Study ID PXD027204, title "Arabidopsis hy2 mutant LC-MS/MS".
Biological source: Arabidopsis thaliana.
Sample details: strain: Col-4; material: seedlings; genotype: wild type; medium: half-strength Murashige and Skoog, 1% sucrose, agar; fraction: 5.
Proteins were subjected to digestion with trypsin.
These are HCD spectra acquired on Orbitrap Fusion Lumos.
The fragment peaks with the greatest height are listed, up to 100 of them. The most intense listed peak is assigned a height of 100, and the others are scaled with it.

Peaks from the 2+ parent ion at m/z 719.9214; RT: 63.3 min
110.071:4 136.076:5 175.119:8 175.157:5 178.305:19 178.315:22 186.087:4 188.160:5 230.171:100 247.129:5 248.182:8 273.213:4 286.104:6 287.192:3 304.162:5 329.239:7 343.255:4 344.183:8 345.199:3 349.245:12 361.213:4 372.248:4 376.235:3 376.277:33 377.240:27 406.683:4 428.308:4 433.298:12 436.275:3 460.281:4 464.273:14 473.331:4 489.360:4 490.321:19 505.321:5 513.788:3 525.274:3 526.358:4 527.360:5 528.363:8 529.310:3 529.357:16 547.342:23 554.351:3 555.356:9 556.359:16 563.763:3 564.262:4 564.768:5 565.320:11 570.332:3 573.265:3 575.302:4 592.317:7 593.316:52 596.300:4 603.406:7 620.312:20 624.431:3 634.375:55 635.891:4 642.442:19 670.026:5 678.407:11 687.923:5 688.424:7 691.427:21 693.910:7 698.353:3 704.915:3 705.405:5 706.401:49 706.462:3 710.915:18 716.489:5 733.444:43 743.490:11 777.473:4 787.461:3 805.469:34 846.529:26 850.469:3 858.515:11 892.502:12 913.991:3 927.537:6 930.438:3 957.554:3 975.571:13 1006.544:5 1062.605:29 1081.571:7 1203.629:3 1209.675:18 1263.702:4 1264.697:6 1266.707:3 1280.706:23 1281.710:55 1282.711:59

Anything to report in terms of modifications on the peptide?
Yep: a TMT 6/10/11-plex tag on the N-terminus and a TMT 6/10/11-plex tag on K10.

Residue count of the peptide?
The peptide has 10 residues.

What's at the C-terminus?
Lysine (K).

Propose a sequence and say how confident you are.
(tmt)-FSEIVSGGGK(tmt)
Confidence: very high

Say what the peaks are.
376.277,y_1
433.298,y_2
490.321,y_3
547.342,y_4
634.375,y_5
733.444,y_6
846.529,y_7
975.571,y_8
1062.605,y_9
377.240,b_1
464.273,b_2
593.316,b_3
706.401,b_4
805.469,b_5
892.502,b_6
1006.544,b_8
957.554,y_8-18
575.302,b_3-18
787.461,b_5-18
349.245,a_1
436.275,a_2
565.320,a_3
678.407,a_4
777.473,a_5
710.915,precursor-18^2
230.171,whole tag